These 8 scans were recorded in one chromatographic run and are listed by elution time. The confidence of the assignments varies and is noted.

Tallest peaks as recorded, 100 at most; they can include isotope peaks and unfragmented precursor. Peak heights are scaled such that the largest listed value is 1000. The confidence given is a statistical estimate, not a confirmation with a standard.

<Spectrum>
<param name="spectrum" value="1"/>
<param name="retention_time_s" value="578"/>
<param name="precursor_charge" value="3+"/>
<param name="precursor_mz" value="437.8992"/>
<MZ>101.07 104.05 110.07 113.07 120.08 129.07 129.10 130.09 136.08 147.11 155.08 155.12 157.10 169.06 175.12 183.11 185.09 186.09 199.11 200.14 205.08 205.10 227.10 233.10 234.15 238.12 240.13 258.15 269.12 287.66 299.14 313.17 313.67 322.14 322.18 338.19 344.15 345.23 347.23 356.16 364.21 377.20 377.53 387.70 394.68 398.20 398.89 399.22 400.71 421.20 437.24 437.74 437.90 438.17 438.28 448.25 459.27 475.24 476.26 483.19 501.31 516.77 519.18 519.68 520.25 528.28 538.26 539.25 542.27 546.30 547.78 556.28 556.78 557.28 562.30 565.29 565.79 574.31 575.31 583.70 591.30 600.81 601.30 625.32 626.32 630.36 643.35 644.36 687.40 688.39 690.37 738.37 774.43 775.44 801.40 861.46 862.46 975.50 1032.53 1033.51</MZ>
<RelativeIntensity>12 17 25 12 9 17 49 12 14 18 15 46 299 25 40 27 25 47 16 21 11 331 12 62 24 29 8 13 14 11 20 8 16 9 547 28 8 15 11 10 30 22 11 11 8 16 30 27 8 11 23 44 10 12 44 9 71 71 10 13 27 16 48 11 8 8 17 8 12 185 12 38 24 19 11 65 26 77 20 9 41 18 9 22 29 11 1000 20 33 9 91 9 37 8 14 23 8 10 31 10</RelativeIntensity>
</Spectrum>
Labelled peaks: none
Assignment: unassigned

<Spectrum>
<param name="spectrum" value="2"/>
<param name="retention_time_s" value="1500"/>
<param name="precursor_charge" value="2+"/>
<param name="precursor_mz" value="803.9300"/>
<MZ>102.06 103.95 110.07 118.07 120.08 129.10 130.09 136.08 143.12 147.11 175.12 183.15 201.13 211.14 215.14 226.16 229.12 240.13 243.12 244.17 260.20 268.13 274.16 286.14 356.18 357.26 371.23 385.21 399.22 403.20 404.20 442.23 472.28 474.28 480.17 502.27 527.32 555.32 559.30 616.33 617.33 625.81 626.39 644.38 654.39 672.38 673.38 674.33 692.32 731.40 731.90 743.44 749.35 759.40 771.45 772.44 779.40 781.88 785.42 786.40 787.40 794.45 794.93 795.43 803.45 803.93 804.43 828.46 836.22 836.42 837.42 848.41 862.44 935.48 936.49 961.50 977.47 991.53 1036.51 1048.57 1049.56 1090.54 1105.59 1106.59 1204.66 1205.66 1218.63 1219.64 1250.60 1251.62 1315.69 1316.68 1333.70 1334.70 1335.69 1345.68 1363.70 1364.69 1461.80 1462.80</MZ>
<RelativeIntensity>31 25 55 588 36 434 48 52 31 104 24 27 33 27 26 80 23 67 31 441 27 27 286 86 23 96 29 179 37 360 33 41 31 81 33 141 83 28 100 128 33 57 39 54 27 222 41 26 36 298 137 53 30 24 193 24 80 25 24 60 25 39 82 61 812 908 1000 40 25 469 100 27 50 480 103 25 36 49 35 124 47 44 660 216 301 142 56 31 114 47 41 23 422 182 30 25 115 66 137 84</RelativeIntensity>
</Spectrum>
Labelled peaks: none
Assignment: unassigned

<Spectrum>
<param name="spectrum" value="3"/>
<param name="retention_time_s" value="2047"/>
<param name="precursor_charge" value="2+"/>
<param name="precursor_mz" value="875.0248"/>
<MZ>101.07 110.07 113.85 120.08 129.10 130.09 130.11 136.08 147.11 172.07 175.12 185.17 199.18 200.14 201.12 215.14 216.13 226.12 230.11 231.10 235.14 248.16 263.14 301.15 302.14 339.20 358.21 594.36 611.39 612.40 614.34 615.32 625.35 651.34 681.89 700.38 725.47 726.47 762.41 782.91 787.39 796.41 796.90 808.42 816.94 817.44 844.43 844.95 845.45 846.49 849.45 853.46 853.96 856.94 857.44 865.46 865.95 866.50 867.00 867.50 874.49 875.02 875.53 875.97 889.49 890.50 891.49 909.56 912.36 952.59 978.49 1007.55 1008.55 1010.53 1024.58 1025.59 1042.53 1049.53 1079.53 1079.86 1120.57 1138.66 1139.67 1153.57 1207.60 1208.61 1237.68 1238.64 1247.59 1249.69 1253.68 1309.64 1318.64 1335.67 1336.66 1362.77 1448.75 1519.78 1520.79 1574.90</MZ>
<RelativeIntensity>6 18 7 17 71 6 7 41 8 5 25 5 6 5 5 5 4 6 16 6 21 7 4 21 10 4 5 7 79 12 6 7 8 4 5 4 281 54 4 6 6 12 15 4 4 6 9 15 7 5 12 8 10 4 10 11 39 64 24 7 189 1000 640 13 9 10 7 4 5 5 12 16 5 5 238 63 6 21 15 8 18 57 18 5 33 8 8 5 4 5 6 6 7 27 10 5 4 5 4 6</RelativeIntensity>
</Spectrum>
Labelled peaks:
175.12 → y1 +R
725.47 → y6
1138.66 → y11
1253.68 → y12 +D
611.39 → b5
909.56 → b9
1024.58 → b10 +D
1249.69 → b12 +PQ
625.35 → b12 2+
1362.77 → b13 +L
681.89 → b13 2+
594.36 → b5-NH3
1007.55 → b10-NH3
866.50 → parent-NH3 2+
875.02 → parent 2+
226.12 → internal PQ
339.20 → internal PQL
101.07 → Imm-Q
612.40 → b5 M+1
726.47 → y6 M+1
867.00 → parent-NH3 2+ M+1
867.50 → parent-NH3 2+ M+2
875.53 → parent 2+ M+1
1008.55 → b10-NH3 M+1
1139.67 → y11 M+1
Assignment: RLLLDGGAIDPQLIVR (fairly high, 90%)
Modifications: none
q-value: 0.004
Protein: Elongation factor 1-alpha (tuf, Q6LXI1)
Residues: 26-41
Protein's organism: Methanococcus maripaludis

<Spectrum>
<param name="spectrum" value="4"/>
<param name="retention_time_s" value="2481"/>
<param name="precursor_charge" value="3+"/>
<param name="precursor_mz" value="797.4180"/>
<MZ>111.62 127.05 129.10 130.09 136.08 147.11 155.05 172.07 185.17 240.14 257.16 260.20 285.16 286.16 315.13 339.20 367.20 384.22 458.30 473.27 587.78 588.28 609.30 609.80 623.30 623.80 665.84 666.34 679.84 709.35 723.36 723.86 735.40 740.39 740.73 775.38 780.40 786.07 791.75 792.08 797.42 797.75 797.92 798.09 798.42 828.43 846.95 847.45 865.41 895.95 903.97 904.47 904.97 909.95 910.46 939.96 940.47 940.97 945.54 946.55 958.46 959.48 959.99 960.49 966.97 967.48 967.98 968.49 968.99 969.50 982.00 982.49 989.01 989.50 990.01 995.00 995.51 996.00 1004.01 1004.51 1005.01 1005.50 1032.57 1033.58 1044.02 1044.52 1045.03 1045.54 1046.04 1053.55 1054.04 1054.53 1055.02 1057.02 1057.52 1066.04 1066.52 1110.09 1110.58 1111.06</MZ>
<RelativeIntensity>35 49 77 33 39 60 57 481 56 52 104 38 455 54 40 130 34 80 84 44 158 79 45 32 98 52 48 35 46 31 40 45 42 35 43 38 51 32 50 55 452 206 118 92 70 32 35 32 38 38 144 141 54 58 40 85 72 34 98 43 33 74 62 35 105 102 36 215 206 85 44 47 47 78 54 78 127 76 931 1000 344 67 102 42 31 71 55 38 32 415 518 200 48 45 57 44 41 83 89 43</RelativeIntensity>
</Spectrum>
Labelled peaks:
147.11 → y1 +K
260.20 → y2 +I
458.30 → y4 +PT
945.54 → y8
473.27 → y8 2+
1032.57 → y9 +S
846.95 → y15 2+
903.97 → y16 2+ +N
968.49 → y17 2+ +E
1004.01 → y18 2+ +A
1053.55 → y19 2+ +V
1110.09 → y20 2+ +L
740.39 → y20 3+
172.07 → b2 +GN
285.16 → b3 +L
384.22 → b4 +V
129.10 → y1-H2O
130.09 → y1-NH3
959.48 → y17-H2O 2+
995.00 → y18-H2O 2+
995.51 → y18-NH3 2+
155.05 → b2-NH3
367.20 → b4-NH3
780.40 → b8-NH3
257.16 → a3
791.75 → parent-NH3 3+
797.42 → parent 3+
315.13 → internal AEN
136.08 → Imm-Y
286.16 → b3 M+1
740.73 → y20 3+ M+1
792.08 → parent-NH3 3+ M+1
797.75 → parent 3+ M+1
798.09 → parent 3+ M+2
798.42 → parent 3+ M+3
847.45 → y15 2+ M+1
904.47 → y16 2+ M+1
904.97 → y16 2+ M+2
946.55 → y8 M+1
959.99 → y17-H2O 2+ M+1
960.49 → y17-H2O 2+ M+2
968.99 → y17 2+ M+1
969.50 → y17 2+ M+2
996.00 → y18-NH3 2+ M+1
1004.51 → y18 2+ M+1
1005.01 → y18 2+ M+2
1033.58 → y9 M+1
1054.04 → y19 2+ M+1
Assignment: GNLVAENVPLEAISPLYNPTIK with a calcium ion in place of two protons (+37.947 Da); the site is not settled (fairly high, 90%)
Protein: Methyl-coenzyme M reductase subunit beta (mcrB, Q6LWZ9)
Residues: 15-36
Protein's organism: Methanococcus maripaludis

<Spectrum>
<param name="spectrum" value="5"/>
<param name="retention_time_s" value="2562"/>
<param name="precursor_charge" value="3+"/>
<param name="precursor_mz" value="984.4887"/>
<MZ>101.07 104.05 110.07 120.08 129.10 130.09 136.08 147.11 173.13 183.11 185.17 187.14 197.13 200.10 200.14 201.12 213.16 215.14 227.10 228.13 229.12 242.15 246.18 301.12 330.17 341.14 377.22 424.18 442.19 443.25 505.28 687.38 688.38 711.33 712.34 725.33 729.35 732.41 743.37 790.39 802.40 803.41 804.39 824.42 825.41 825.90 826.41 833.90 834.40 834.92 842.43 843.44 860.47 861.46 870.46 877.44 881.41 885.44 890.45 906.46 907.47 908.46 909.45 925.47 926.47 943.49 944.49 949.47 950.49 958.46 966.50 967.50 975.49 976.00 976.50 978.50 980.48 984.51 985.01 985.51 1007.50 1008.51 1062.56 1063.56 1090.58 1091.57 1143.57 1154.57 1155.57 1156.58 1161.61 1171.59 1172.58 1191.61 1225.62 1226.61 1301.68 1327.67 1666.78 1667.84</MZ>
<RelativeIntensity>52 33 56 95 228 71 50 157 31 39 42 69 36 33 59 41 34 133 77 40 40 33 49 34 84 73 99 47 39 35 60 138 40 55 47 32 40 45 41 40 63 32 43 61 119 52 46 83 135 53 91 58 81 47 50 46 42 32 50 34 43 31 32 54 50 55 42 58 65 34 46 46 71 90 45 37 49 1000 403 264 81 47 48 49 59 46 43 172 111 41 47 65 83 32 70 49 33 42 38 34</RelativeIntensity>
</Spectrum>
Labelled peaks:
147.11 → y1 +K
246.18 → y2 +V
377.22 → y3 +M
505.28 → y4 +Q
732.41 → y6 +NL
860.47 → y7 +Q
1007.50 → y8 +M[Oxidation]
1154.57 → y9 +F
1225.62 → y10 +A
1666.78 → y14
833.90 → y14 2+
890.45 → y15 2+ +L
215.14 → b2 +IT
443.25 → b4 +ID
743.37 → b7 +GEN
842.43 → b8 +V
943.49 → b9 +T
1171.59 → b11 +LD
129.10 → y1-H2O
130.09 → y1-NH3
1090.58 → y9-CH4SO
1161.61 → y10-CH4SO
197.13 → b2-H2O
725.33 → b7-H2O
824.42 → b8-H2O
825.41 → b8-NH3
925.47 → b9-H2O
187.14 → a2
978.50 → parent-NH3 3+
301.12 → internal GEN
330.17 → internal TID
341.14 → internal PEN
442.19 → internal PENT
101.07 → Imm-Q
104.05 → Imm-M
120.08 → Imm-F
826.41 → b8-NH3 M+1
834.40 → y14 2+ M+1
843.44 → b8 M+1
926.47 → b9-H2O M+1
944.49 → b9 M+1
1008.51 → y8 M+1
1155.57 → y9 M+1
1156.58 → y9 M+2
Assignment: ITIDGENVTLDLPENTAFM[Oxidation]QNLQMVK as its M+1 isotope (medium, 80%); ITIDGENVTLDLPEN[Deamidated]TAFM[Oxidation]QNLQMVK (very low, 15%)
The 1 Da shift has two readings: isotope or deamidation.
Protein: peptidylprolyl isomerase (slyD, Q6LZQ2)
Residues: 173-198
Protein's organism: Methanococcus maripaludis

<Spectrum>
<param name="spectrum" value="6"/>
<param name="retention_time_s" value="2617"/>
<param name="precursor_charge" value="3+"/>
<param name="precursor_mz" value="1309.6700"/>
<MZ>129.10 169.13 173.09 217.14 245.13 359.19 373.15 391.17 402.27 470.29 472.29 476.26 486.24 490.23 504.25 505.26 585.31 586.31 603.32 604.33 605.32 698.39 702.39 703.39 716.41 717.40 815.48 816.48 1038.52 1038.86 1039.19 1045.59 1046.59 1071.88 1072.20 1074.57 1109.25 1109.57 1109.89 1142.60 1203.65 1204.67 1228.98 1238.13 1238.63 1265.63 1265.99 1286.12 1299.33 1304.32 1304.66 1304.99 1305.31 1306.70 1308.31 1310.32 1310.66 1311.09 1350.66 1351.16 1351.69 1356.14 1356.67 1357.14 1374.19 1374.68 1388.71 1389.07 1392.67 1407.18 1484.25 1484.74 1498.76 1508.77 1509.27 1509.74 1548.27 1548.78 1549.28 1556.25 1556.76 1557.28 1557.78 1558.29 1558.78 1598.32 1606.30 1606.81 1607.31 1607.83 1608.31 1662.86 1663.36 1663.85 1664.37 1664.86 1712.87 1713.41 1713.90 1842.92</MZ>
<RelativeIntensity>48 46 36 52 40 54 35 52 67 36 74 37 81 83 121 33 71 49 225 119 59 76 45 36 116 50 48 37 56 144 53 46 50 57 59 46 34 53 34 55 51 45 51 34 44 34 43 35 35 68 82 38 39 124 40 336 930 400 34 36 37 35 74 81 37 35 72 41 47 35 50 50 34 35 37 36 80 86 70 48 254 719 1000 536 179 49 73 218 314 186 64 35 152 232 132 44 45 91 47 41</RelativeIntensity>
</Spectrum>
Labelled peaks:
402.27 → y4
1350.66 → y24 2+
1407.18 → y25 2+ +L
1556.76 → y28 2+ +PTT
1606.30 → y29 2+ +V
1662.86 → y30 2+ +I
245.13 → b2 +IM
504.25 → b5 +TSA
603.32 → b6 +V
716.41 → b7 +I
815.48 → b8 +V
129.10 → y1-H2O
1548.27 → y28-NH3 2+
486.24 → b5-H2O
585.31 → b6-H2O
698.39 → b7-H2O
217.14 → a2
359.19 → internal TSAV
391.17 → internal MTSA
505.26 → b5 M+1
586.31 → b6-H2O M+1
604.33 → b6 M+1
1351.16 → y24 2+ M+1
1548.78 → y28-NH3 2+ M+1
1549.28 → y28-NH3 2+ M+2
1557.28 → y28 2+ M+1
1557.78 → y28 2+ M+2
1558.29 → y28 2+ M+3
Assignment: IMTSAVIVPTTLMHMHSIMVETSGTN[Deamidated]RDEIIDALAK (very low, 30%); something unlisted (medium, 70%)

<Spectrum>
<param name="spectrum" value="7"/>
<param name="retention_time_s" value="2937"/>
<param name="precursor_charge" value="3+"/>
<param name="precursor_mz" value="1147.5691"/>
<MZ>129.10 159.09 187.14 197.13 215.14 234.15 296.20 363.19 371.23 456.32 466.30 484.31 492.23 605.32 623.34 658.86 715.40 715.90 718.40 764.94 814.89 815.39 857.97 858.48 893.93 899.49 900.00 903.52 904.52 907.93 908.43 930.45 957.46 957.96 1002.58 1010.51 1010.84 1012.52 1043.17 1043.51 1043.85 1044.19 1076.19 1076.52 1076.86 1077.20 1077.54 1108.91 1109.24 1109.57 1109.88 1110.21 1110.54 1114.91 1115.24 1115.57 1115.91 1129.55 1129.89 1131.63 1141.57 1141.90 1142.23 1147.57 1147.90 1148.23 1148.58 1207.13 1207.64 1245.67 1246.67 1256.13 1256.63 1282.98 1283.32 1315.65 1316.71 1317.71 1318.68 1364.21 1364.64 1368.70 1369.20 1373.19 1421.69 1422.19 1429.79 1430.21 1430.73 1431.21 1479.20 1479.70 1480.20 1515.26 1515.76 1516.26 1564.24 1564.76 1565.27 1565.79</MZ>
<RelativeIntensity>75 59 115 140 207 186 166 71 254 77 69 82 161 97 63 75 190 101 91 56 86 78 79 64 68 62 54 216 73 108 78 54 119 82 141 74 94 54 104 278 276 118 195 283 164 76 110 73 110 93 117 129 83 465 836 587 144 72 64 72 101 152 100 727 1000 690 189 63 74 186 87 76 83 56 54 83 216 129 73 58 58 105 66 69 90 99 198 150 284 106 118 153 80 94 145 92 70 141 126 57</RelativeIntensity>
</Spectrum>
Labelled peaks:
234.15 → y2 +SK
363.19 → y3 +E
492.23 → y4 +E
605.32 → y5 +I
718.40 → y6 +L
903.52 → y8 +GK
1002.58 → y9 +V
1131.63 → y10 +E
1245.67 → y11 +N
623.34 → y11 2+
1316.71 → y12 +A
658.86 → y12 2+
1429.79 → y13 +L
715.40 → y13 2+
764.94 → y14 2+ +V
857.97 → y15 2+ +W
1012.52 → y18 2+ +GAT[Phospho]
1141.57 → y20 2+ +EE
1256.13 → y22 2+ +TK
1421.69 → y25 2+ +DTD
1479.20 → y26 2+ +D
1564.24 → y28 2+ +GI
1043.17 → y28 3+
1076.19 → y29 3+ +V
215.14 → b2 +IT
371.23 → b4 +VG
484.31 → b5 +I
930.45 → b9
129.10 → y1-H2O
899.49 → y16-H3PO4 2+
1207.13 → y22-H3PO4 2+
1430.21 → y26-H3PO4 2+
1515.26 → y28-H3PO4 2+
197.13 → b2-H2O
296.20 → b3-H2O
466.30 → b5-H2O
814.89 → b16-H3PO4 2+
907.93 → b17-H3PO4 2+
957.46 → b18-H3PO4 2+
187.14 → a2
456.32 → a5
1114.91 → parent-H3PO4 3+
1147.57 → parent 3+
159.09 → Imm-W
715.90 → y13 2+ M+1
815.39 → b16-H3PO4 2+ M+1
858.48 → y15 2+ M+1
904.52 → y8 M+1
908.43 → b17-H3PO4 2+ M+1
957.96 → b18-H3PO4 2+ M+1
1043.51 → y28 3+ M+1
1043.85 → y28 3+ M+2
1044.19 → y28 3+ M+3
1076.52 → y29 3+ M+1
1076.86 → y29 3+ M+2
1115.24 → parent-H3PO4 3+ M+1
1115.57 → parent-H3PO4 3+ M+2
1115.91 → parent-H3PO4 3+ M+3
1147.90 → parent 3+ M+1
1148.23 → parent 3+ M+2
1148.58 → parent 3+ M+3
1207.64 → y22-H3PO4 2+ M+1
1246.67 → y11 M+1
1256.63 → y22 2+ M+1
1317.71 → y12 M+1
1422.19 → y25 2+ M+1
1479.70 → y26 2+ M+1
1480.20 → y26 2+ M+2
1515.76 → y28-H3PO4 2+ M+1
1516.26 → y28-H3PO4 2+ M+2
Assignment: ITVGIDDTDTKEEGAT[Phospho]WVLANEVGKLIEESK (high, 98%)
Modifications: phosphorylation on T16
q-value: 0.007
Protein: TiaS-like TCKD domain-containing protein (MMP1593, Q6LWW1)
Residues: 139-169
Protein's organism: Methanococcus maripaludis

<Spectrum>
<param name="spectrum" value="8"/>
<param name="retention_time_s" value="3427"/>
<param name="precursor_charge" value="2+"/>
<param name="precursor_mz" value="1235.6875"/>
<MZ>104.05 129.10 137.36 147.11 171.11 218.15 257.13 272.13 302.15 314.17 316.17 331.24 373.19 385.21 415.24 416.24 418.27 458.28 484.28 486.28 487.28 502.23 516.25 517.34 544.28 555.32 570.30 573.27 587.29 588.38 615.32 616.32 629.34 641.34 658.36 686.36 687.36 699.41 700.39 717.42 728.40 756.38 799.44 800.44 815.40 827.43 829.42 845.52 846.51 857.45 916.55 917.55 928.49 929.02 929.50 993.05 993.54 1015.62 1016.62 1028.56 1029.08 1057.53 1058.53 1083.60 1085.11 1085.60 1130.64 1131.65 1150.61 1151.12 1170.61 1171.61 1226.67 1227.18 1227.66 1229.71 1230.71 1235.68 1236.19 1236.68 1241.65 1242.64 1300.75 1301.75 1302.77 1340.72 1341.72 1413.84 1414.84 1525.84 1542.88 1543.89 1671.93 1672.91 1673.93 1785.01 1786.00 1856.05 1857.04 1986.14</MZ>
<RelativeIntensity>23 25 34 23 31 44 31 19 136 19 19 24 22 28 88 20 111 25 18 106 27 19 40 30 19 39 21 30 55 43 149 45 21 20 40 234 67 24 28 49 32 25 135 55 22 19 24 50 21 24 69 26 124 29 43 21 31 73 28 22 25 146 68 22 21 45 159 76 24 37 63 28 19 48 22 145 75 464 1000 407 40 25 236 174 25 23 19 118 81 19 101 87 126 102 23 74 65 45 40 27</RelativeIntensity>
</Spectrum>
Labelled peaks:
147.11 → y1 +K
218.15 → y2 +A
331.24 → y3 +L
418.27 → y4 +S
517.34 → y5 +V
588.38 → y6 +A
717.42 → y7 +E
845.52 → y8 +K
916.55 → y9 +A
1015.62 → y10 +V
1130.64 → y11 +D
1229.71 → y12 +V
1300.75 → y13 +A
1413.84 → y14 +I
1542.88 → y15 +E
1671.93 → y16 +E
1785.01 → y17 +L
1856.05 → y18 +A
993.05 → y19 2+ +E
1028.56 → y20 2+ +A
1085.11 → y21 2+ +L
171.11 → b2 +AV
302.15 → b3 +M
415.24 → b4 +L
486.28 → b5 +A
615.32 → b6 +E
686.36 → b7 +A
799.44 → b8 +L
928.49 → b9 +E
1057.53 → b10 +E
1170.61 → b11 +I
1241.65 → b12 +A
1340.72 → b13 +V
129.10 → y1-H2O
699.41 → y7-H2O
700.39 → y7-NH3
1525.84 → y15-NH3
458.28 → a5
658.36 → a7
1226.67 → parent-H2O 2+
1227.18 → parent-NH3 2+
1235.68 → parent 2+
272.13 → internal AEA
314.17 → internal LAE
316.17 → internal MLA
385.21 → internal LAEA
104.05 → Imm-M
416.24 → b4 M+1
487.28 → b5 M+1
616.32 → b6 M+1
687.36 → b7 M+1
800.44 → b8 M+1
846.51 → y8 M+1
917.55 → y9 M+1
929.50 → b9 M+1
993.54 → y19 2+ M+1
1016.62 → y10 M+1
1058.53 → b10 M+1
1131.65 → y11 M+1
1171.61 → b11 M+1
1236.19 → parent 2+ M+1
1236.68 → parent 2+ M+2
1301.75 → y13 M+1
1302.77 → y13 M+2
1341.72 → b13 M+1
1414.84 → y14 M+1
1543.89 → y15 M+1
1786.00 → y17 M+1
Assignment: AVMLAEALEEIAVDVAKEAVSLAK (high, 99%)
Modifications: none
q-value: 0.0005
Protein: Archaeal histone B (HMmB, Q6LXK3)
Residues: 26-49
Protein's organism: Methanococcus maripaludis

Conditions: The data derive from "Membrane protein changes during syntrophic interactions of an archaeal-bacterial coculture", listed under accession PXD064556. Species in the dataset: Nitratidesulfovibrio vulgaris str. Hildenborough and Methanococcus maripaludis S2. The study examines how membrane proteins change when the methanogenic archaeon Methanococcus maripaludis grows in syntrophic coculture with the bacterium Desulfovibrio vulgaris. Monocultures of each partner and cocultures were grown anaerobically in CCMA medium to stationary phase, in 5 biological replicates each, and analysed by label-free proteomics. Experimental condition: treatment: monoculture; material: whole cells; medium: CCMA medium, anaerobic, 37 °C; time: stationary phase. Digested with trypsin. Spectra from Orbitrap Exploris 480, fragmentation method HCD.